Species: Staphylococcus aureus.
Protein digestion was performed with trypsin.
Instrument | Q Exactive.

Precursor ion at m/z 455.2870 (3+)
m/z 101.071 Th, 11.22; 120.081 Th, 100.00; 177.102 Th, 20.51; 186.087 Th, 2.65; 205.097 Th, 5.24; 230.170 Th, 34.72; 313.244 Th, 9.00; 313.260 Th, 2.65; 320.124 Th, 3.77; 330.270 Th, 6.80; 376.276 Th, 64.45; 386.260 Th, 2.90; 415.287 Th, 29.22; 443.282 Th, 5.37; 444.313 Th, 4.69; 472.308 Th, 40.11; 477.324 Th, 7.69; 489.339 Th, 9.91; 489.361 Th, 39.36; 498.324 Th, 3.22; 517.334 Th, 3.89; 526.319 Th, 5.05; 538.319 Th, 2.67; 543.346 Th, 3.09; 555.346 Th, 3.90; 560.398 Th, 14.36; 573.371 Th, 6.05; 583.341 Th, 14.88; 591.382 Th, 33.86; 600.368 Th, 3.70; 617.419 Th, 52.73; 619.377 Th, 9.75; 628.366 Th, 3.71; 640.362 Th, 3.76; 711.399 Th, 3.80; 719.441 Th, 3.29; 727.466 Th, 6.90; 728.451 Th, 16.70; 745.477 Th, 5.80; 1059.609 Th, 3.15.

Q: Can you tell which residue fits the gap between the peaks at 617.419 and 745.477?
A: The match is glutamine (Q): gap 128.058, residue mass 128.059.

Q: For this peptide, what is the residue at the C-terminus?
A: Lysine (K)

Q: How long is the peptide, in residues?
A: Length: 9 residues.

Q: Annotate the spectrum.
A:
120.08 → imm F
376.28 → y1
617.42 → y4
472.31 → b3
489.36 → y2
230.17 → intact tag
591.38 → a4
415.29 → b2
177.10 → int. GF-CO
728.45 → y5-NH3
560.40 → y3
101.07 → imm Q
619.38 → b4
745.48 → y5
205.10 → int. GF
444.31 → a3
186.09 → int. QG

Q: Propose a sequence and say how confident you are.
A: GK[TMT6plex]GFQGAIK[TMT6plex], 99%

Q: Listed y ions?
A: y1, y2, y3, y4 and y5.

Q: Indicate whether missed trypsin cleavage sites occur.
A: The peptide has 1, after K2.